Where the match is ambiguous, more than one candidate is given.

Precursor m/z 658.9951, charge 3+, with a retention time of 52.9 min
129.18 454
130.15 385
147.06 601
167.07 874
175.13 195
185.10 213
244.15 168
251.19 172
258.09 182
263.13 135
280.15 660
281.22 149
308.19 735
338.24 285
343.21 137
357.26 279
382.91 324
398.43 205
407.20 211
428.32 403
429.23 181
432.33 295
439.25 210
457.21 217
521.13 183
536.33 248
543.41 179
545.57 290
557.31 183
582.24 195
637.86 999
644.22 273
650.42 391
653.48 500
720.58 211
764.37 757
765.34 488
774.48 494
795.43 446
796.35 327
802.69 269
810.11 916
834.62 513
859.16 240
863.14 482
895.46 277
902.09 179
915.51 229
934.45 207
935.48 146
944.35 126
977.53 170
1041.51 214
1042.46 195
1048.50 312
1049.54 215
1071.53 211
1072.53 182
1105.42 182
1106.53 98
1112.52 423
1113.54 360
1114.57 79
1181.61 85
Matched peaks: 147.06 = y1+ +K, 357.26 = y3+ +PL, 428.32 = y4+ +A, 543.41 = y5+ +D, 795.43 = y7+ +HD, 398.43 = y7++, 1041.51 = y9+ +M[Oxidation]V, 521.13 = y9++, 1112.52 = y10+ +A, 720.58 = y13++ +NNV, 834.62 = y15++ +VE, 308.19 = b2+ +H[Carbamidomethyl]L, 407.20 = b3+ +V, 536.33 = b4+ +E, 650.42 = b5+ +N, 764.37 = b6+ +N, 382.91 = b6++, 432.33 = b7++ +V, 934.45 = b8+ +A, 774.48 = b13++, 810.11 = b14++ +A, 129.18 = y1-H2O+, 167.07 = a1+, 280.15 = a2+, 765.34 = b6+ iso1, 935.48 = b8+ iso1, 1113.54 = y10+ iso1
Potential peptides: {"H[Carbamidomethyl]LVENNVAM[Oxidation]VHDDAPLK": "55%", "[Carbamidomethyl]-HLVENNVAM[Oxidation]VHDDAPLK": "15%"}
The site of the modification is ambiguous.
Measured neutral mass: 1973.963 Da

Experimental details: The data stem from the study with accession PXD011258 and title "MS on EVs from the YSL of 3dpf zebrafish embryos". Sample organism: Danio rerio. Sample details: material: extracellular vesicles. Digested with trypsin. Fragmentation by HCD; spectra measured on LTQ Orbitrap. Fragment masses are of low resolution, good to about 0.5 m/z.